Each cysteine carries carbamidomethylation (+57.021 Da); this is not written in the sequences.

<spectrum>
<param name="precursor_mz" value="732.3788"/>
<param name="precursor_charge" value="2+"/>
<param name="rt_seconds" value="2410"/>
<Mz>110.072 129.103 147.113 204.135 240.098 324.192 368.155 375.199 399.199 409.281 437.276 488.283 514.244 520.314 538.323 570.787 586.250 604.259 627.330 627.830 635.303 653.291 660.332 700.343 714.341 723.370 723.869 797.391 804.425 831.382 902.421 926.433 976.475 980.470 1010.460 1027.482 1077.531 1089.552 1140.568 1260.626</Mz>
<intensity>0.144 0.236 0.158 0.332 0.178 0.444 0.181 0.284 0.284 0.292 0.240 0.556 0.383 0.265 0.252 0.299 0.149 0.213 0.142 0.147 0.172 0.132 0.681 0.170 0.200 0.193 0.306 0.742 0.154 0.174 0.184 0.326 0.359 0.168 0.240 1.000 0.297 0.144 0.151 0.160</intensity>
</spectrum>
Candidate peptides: {"[Gln->pyro-Glu]-QVLITEHGDLGNGK": 0.99}
Molecular formula: C63H102N18O22
Precursor mass error: +1.0 ppm
Source protein: F-actin-capping protein subunit alpha-2 (CAPZA2, P47755)
Annotated peaks:
  110.072 H immonium
  129.103 y(1)-H2O
  147.113 y(1)
  204.135 y(2)
  324.192 b(3)
  368.155 internal-TEH
  375.199 y(4)
  399.199 y(8)++
  409.281 a(4)
  437.276 b(4)
  488.283 y(5)
  514.244 y(10)++
  520.314 b(5)-H2O
  538.323 b(5)
  570.787 y(11)++
  627.330 y(12)++
  627.830 y(12)++ M+1
  660.332 y(7)
  723.370 parent-H2O++
  723.869 parent-NH3++
  797.391 y(8)
  804.425 b(7)
  926.433 y(9)
  976.475 b(9)
  1010.460 y(10)-NH3
  1027.482 y(10)
  1089.552 b(10)
  1140.568 y(11)
  1260.626 b(12)

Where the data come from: The sample analysed here came from Homo sapiens. Dissociation method: HCD.